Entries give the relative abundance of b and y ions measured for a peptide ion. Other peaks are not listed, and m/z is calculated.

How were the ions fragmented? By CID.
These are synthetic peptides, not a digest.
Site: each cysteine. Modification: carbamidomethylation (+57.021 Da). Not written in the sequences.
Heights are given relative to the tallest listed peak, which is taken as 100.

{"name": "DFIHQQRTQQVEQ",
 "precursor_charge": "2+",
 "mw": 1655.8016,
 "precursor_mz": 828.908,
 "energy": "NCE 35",
 "peaks": [[263.10,1,"b(2)"],[276.12,1,"y(2)"],[375.19,1,"y(3)"],[376.19,1,"b(3)"],[444.73,1,"y(7)(2+)"],[463.24,1,"b(7)(2+)"],[503.25,1,"y(4)"],[508.76,1,"y(8)(2+)"],[513.25,7,"b(4)"],[572.79,1,"y(9)(2+)"],[577.79,5,"b(9)(2+)"],[631.30,1,"y(5)"],[641.30,20,"b(5)"],[641.32,20,"y(10)(2+)"],[641.82,51,"b(10)(2+)"],[691.35,52,"b(11)(2+)"],[697.86,4,"y(11)(2+)"],[732.35,2,"y(6)"],[755.87,100,"b(12)(2+)"],[769.36,5,"b(6)"],[771.39,13,"y(12)(2+)"],[888.45,9,"y(7)"],[925.46,7,"b(7)"],[1016.51,12,"y(8)"],[1026.51,5,"b(8)"],[1144.57,14,"y(9)"],[1154.57,10,"b(9)"],[1281.63,5,"y(10)"],[1282.63,9,"b(10)"],[1381.70,8,"b(11)"],[1394.71,1,"y(11)"],[1510.74,2,"b(12)"]]}

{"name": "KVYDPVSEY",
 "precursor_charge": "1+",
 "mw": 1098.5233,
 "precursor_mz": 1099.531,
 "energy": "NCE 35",
 "peaks": [[311.12,1,"y(2)"],[391.23,2,"b(3)"],[398.16,5,"y(3)"],[497.22,1,"y(4)"],[506.26,59,"b(4)"],[594.28,91,"y(5)"],[603.31,1,"b(5)"],[702.38,35,"b(6)"],[709.30,12,"y(6)"],[789.41,23,"b(7)"],[872.37,7,"y(7)"],[918.46,100,"b(8)"],[971.44,3,"y(8)"]]}

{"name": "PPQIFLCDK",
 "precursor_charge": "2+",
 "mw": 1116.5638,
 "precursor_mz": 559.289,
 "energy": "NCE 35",
 "peaks": [[195.11,1,"b(2)"],[262.14,5,"y(2)"],[323.17,6,"b(3)"],[341.67,2,"y(5)(2+)"],[398.21,1,"y(6)(2+)"],[422.17,12,"y(3)"],[436.26,7,"b(4)"],[462.24,2,"y(7)(2+)"],[510.76,100,"y(8)(2+)"],[535.25,8,"y(4)"],[583.32,8,"b(5)"],[682.32,19,"y(5)"],[696.41,9,"b(6)"],[795.41,20,"y(6)"],[856.44,4,"b(7)"],[923.47,9,"y(7)"],[971.47,18,"b(8)"],[1020.52,17,"y(8)"]]}